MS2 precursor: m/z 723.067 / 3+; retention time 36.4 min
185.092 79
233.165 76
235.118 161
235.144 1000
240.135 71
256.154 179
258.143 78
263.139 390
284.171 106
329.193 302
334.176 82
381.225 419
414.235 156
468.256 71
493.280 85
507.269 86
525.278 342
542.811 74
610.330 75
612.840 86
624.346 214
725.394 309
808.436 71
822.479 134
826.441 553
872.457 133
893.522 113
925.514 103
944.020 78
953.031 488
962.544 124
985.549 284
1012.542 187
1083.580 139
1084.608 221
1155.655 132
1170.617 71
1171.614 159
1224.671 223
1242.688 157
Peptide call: YVAAVRPDLVASVTTVGSPHK
Estimated probability: 99%
Modifications: none; Bonds covered: 14 of 20; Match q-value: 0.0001; Protein: Lactonizing lipase (MXAN_5522, Q1D108); Location: 126-146; Measured neutral mass: 2166.179 Da
Fragment matches: y2 = 284.171; y3 = 381.225; y4 = 468.256; y5 = 525.278; y6 = 624.346; y7 = 725.394; y8 = 826.441; y9 = 925.514; y10 = 1012.542; y11 = 1083.580; y19^2+ = 953.031; b2 = 263.139; b3 = 334.176; b8 = 872.457; b9 = 985.549; b9^2+ = 493.280; b10 = 1084.608; b10^2+ = 542.811; b11 = 1155.655; b12 = 1242.688; y5-H2O = 507.269; y8-H2O = 808.436; y19-H2O^2+ = 944.020; b12-H2O = 1224.671; b12-H2O^2+ = 612.840; a2 = 235.144; internal-SP = 185.092; internal-PH = 235.118; internal-VAS-H2O = 240.135; internal-VAS = 258.143

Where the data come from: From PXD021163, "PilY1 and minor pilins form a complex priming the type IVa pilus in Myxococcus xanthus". Sample origin: Myxococcus xanthus DK 1622. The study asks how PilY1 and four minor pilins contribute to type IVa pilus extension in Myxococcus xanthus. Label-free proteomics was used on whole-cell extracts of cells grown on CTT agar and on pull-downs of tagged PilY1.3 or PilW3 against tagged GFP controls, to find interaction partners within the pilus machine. The protease used was trypsin. MS instrument: Q Exactive.